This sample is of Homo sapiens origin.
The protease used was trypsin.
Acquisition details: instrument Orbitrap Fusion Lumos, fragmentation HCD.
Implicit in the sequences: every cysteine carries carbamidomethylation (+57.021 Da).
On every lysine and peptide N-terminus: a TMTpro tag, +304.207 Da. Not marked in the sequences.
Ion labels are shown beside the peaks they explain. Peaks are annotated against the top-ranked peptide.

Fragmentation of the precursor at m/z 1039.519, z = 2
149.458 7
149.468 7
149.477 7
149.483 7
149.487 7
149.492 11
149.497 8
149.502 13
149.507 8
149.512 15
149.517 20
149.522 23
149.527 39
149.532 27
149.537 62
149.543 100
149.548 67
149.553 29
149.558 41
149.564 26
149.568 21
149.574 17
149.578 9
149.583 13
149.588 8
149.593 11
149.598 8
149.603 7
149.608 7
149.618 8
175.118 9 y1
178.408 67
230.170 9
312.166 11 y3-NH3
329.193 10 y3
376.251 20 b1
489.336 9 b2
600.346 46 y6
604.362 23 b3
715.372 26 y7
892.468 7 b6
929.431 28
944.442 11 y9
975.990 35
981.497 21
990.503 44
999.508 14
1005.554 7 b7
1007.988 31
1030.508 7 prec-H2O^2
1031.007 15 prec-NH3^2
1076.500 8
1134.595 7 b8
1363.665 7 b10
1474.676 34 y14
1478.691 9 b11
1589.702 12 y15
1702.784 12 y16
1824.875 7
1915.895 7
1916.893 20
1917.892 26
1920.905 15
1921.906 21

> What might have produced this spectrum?
* ALDSNSLENDDLSAPGR: 99%

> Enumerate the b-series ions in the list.
b1, b2, b3, b6, b7, b8, b10 and b11.

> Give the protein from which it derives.
Leucine-rich repeat flightless-interacting protein 1 (LRRFIP1, Q32MZ4), residues 763 to 779.